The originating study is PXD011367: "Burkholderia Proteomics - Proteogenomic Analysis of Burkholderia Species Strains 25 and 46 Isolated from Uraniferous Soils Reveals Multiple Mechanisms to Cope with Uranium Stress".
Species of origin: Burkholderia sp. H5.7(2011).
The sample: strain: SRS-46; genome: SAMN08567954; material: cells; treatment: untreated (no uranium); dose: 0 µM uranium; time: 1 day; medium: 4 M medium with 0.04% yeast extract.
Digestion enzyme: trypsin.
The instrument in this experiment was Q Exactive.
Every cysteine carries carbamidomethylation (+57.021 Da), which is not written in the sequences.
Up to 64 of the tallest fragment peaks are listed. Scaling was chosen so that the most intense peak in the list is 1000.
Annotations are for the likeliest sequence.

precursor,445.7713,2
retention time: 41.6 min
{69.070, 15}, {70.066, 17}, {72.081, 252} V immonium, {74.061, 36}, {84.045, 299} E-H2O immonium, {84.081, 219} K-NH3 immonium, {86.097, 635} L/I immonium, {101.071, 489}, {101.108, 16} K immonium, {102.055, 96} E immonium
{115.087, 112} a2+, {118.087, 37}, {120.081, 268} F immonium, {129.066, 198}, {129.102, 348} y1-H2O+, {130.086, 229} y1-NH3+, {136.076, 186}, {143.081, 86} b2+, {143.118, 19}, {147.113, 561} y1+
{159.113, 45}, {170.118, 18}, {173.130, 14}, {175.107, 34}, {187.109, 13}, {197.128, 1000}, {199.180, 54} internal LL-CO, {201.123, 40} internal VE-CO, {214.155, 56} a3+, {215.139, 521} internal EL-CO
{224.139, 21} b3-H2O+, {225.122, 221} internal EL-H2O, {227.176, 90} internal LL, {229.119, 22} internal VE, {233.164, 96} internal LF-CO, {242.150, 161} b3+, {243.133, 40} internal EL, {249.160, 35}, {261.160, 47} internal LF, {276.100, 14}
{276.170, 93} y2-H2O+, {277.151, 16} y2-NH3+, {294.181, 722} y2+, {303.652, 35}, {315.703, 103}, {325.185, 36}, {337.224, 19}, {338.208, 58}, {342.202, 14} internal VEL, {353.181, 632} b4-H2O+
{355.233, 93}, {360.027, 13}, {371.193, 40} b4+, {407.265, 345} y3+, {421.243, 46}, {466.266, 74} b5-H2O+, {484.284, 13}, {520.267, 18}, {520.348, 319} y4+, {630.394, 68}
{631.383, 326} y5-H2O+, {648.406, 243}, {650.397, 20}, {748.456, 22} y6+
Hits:
#1 AAVELLFK [secure]
Modifications: none
Chemical formula: C43H71N9O11
Theoretical neutral mass: 889.5273 Da
Precursor error: +0.8 ppm
Share of listed intensity explained: 71%
Backbone bonds with an ion: 6 of 7
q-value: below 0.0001
Neutral mass: 889.528 Da